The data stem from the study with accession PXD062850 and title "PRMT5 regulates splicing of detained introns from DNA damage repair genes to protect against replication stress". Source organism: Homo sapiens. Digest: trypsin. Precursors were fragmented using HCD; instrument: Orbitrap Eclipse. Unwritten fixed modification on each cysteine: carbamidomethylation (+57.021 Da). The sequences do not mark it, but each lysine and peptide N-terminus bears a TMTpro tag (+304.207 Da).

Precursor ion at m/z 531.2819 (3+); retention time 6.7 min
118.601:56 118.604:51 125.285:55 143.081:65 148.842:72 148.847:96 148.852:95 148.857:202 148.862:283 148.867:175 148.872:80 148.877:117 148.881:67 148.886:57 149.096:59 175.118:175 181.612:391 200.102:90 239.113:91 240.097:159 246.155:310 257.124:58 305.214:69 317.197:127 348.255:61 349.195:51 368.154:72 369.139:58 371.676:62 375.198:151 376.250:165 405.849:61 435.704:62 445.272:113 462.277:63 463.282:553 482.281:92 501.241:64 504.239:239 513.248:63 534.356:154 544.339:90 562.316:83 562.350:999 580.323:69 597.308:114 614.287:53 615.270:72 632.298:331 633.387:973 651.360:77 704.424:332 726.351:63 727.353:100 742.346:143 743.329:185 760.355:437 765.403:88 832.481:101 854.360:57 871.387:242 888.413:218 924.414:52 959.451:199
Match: ASVAAQQQEEAR [99%]
Modifications: only the fixed ones | Calculated monoisotopic mass: 1590.8286 Da | Precursor error: -3.0 ppm | Explained intensity: 66% | Cleavages seen: 11 of 11 | Neutral mass: 1590.824 Da | Stretches of unproven order: none
Fragment annotation: 143.08 internal-AA | 175.12 y_1 | 200.10 internal-AQ | 246.16 y_2 | 257.12 internal-QQ | 305.21 intact tag | 348.26 a_1 | 371.68 y_6-18^2+ | 375.20 y_3 | 376.25 b_1 | 435.70 y_7-18^2+ | 445.27 b_2-18 | 463.28 b_2 | 504.24 y_4 | 534.36 a_3 | 544.34 b_3-18 | 562.35 b_3 | 614.29 y_5-18 | 615.27 y_5-17 | 632.30 y_5 | 633.39 b_4 | 704.42 b_5 | 742.35 y_6-18 | 743.33 y_6-17 | 760.36 y_6 | 832.48 b_6 | 871.39 y_7-17 | 888.41 y_7 | 959.45 y_8